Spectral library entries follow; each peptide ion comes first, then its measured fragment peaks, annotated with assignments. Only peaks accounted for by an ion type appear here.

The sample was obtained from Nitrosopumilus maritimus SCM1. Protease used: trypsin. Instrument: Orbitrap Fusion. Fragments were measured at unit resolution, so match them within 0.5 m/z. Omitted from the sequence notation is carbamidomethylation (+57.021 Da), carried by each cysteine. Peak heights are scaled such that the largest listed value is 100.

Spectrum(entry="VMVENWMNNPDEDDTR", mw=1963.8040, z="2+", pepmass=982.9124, mass=np.array([847.4, 1206.5, 1075.5, 276.2, 1207.6, 848.4, 231.1, 1076.5, 961.5, 203.1, 1392.6, 1393.6, 1507.7, 1506.7, 635.3, 962.5, 330.2, 742.4, 556.3, 391.3, 506.2, 759.4, 459.3, 573.3, 1058.5, 873.4]), I=np.array([100, 78, 71, 47, 47, 45, 45, 43, 35, 31, 29, 25, 23, 20, 18, 17, 16, 13, 12, 12, 11, 11, 9, 9, 9, 8]), label=["y7", "y10", "y9", "y2", "y10 M+1", "y7 M+1", "b2", "y9 M+1", "y8", "a2", "y11", "y11 M+1", "y12 M+1", "y12", "y5", "y8 M+1", "b3", "b6-NH3", "b5-NH3", "y3", "y4", "b6", "b4", "b5", "y9-NH3", "b7-NH3"])
Confidence: very strong

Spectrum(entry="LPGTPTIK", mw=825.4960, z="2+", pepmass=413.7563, mass=np.array([357.3, 616.4, 713.5, 458.4, 348.3, 147.2, 130.1, 129.1, 617.4, 598.3, 559.4, 183.2, 549.4, 260.2, 271.2, 459.3, 243.2, 567.3, 211.2, 695.5]), I=np.array([100, 43, 43, 25, 25, 23, 15, 14, 12, 12, 9, 9, 8, 8, 6, 5, 5, 5, 5, 5]), label=["y7++", "y6", "y7", "y4", "y7-H2O++", "y1", "y1-NH3", "y1-H2O", "y6 M+1", "y6-H2O", "y5", "a2", "b6-H2O", "y2", "y5-H2O++", "y4 M+1", "y2-NH3", "b6", "b2", "y7-H2O"])
Confidence: very strong

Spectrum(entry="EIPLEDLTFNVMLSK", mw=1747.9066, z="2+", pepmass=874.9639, mass=np.array([753.9, 1296.7, 340.2, 1167.6, 939.6, 215.1, 838.5, 243.1, 1168.7, 1052.6, 1409.8, 234.2, 478.4, 940.5, 1053.6, 347.2]), I=np.array([100, 69, 43, 40, 38, 37, 33, 28, 22, 21, 21, 19, 18, 17, 14, 14]), label=["y13++", "y11", "b3", "y10", "y8", "a2", "y7", "b2", "y10 M+1", "y9", "y12", "y2", "y4", "y8 M+1", "y9 M+1", "y3"])
Confidence: very strong